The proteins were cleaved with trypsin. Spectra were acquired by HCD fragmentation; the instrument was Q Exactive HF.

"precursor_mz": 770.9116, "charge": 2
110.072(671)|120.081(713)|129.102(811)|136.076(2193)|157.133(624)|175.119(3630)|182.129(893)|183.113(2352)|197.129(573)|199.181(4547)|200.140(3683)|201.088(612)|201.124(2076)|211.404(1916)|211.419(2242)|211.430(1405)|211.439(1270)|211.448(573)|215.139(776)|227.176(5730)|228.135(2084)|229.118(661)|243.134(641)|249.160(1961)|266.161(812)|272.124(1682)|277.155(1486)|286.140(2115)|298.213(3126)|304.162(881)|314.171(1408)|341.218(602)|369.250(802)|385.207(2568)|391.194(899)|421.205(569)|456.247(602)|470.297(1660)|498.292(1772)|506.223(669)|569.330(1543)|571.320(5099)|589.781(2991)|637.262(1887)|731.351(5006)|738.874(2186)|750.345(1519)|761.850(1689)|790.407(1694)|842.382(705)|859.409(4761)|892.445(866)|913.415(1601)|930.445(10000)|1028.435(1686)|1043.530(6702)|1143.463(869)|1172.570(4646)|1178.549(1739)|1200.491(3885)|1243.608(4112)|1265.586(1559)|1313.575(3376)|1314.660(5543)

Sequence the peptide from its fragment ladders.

Precursor (2+) at m/z 770.9116: neutral mass 1539.809 Da.

The y-ion series, read from the C-terminus, with a start of 19.018 (water plus a proton):
y1 175.119: +156.101 = R
y2 304.162: +129.043 = E
y(n) 571.320: +267.158 = a stretch of undetermined residues
y(n) 731.351: +160.031 = C(+57.02)
y(n) 859.409: +128.058 = Q
y(n) 930.445: +71.036 = A
y(n) 1043.530: +113.085 = L/I
y(n) 1172.570: +129.040 = E
y(n) 1243.608: +71.038 = A
The whole peptide (MH+) lies 297.21 above the last y ion, matching a stretch of undetermined residues

From a start of one proton (1.007), the b ions read from the N-terminal end:
b2 227.176: +226.169 = maybe L/I + L/I
b3 298.213: +71.037 = A
b4 369.250: +71.037 = A
b5 498.292: +129.042 = E

These singly charged ions give only part of the sequence: [226.169 Da]AAELAQC[Carbamidomethyl][267.158 Da]ER. I and L are not distinguished.

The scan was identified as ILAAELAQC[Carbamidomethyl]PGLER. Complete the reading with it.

226.169: IL, 226.168 by calculation
267.158: PGL, 267.158 by calculation
The whole peptide comes to 1539.808 Da, against 1539.809 measured.

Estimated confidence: 99%
What each peak is: 175.119 y1 | 199.181 a2 | 201.088 int(AE) | 215.139 int(EL-CO) | 227.176 b2 | 243.134 int(EL) | 272.124 int(AAE) | 298.213 b3 | 304.162 y2 | 314.171 int(AEL) | 369.250 b4 | 385.207 int(LAAE) | 421.205 y7-H2O²⁺ | 470.297 a5 | 498.292 b5 | 571.320 y5 | 731.351 y6 | 842.382 y7-NH3 | 859.409 y7 | 913.415 y8-NH3 | 930.445 y8 | 1043.530 y9 | 1172.570 y10 | 1243.608 y11